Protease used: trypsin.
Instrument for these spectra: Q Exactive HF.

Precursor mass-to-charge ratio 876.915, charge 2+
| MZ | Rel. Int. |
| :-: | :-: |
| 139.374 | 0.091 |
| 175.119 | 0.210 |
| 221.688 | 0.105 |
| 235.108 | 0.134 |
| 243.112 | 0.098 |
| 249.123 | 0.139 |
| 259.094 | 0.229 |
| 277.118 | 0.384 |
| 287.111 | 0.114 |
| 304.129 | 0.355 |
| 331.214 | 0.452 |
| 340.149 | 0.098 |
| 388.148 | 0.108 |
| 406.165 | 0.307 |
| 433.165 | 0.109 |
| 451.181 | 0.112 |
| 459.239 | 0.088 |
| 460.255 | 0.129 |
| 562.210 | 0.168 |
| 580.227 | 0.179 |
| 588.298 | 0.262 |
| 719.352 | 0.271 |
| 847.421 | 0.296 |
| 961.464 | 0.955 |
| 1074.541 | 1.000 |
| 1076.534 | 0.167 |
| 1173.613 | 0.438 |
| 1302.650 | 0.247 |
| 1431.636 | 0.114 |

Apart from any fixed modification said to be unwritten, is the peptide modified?
Negative.

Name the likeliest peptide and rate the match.
SSFEEVLNQMQEGVR (confidence 99%)

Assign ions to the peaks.
175.119 [y1], 235.108 [int SF], 243.112 [int NQ], 249.123 [int FE-CO], 259.094 [int EE], 277.118 [int FE], 304.129 [b3-H2O], 331.214 [y3], 406.165 [int FEE], 433.165 [b4-H2O], 451.181 [b4], 460.255 [y4], 562.210 [b5-H2O], 580.227 [b5], 719.352 [y6], 847.421 [y7], 961.464 [y8], 1074.541 [y9], 1173.613 [y10], 1302.650 [y11]

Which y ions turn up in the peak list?
y1, y3, y4, y6, y7, y8, y9, y10 and y11.

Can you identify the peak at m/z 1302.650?
Peak m/z 1302.650 -> y11: the last 11 residues (EVLNQMQEGVR), charge 1+.